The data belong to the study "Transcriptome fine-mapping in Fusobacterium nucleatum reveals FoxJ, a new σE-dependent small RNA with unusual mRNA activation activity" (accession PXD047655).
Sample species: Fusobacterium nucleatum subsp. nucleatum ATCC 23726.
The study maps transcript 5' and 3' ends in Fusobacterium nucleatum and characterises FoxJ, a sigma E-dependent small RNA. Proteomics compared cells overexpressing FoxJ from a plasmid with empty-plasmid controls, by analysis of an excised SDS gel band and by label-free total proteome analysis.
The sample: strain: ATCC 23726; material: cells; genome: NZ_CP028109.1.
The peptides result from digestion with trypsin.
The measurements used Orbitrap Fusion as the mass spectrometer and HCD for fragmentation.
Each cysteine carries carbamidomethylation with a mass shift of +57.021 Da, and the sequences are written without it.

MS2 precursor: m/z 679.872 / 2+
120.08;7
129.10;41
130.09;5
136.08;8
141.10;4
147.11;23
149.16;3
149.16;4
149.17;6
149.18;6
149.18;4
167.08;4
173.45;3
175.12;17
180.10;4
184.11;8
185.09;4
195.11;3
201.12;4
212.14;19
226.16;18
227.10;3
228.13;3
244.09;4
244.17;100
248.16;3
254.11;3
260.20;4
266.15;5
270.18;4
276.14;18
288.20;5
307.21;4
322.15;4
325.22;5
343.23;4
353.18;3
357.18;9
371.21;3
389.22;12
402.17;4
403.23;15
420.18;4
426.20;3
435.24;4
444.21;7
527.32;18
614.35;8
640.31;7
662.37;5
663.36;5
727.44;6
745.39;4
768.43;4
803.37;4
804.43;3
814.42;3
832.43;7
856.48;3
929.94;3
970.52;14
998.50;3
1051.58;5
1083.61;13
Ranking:
- M(ox)KLNELSPSVPK (confidence 0.99)
Molecular formula: C59H103N15O19S | Monoisotopic mass: 1357.7275 Da | Cleavages seen: 9 of 11 | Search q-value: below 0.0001 | Source protein: Large ribosomal subunit protein uL15 (rplO, Q8RIH5) | Taxon: Fusobacterium nucleatum | Measured neutral mass: 1357.729 Da | Residues whose order the peaks leave open: M1-K2, P8-S9
Fragment matches:
244.17 y2
129.10 y1-H2O
147.11 y1
212.14 b2-CH4SO
276.14 b2
226.16 y2-H2O
527.32 y5
970.52 y9
1083.61 y10
389.22 b3
357.18 int(LNE)
614.35 y6
444.21 int(NELS)
832.43 b7
727.44 y7
325.22 y3-H2O
130.09 y1-NH3
1051.58 b10-CH4SO
343.23 y3
167.08 int(SP-H2O)
244.09 int(NE)
745.39 b6
185.09 int(SP)
201.12 int(LS)
768.43 b7-CH4SO
856.48 y8
371.21 b3-H2O
804.43 a7
998.50 b9-H2O
228.13 int(LN)
814.42 b7-H2O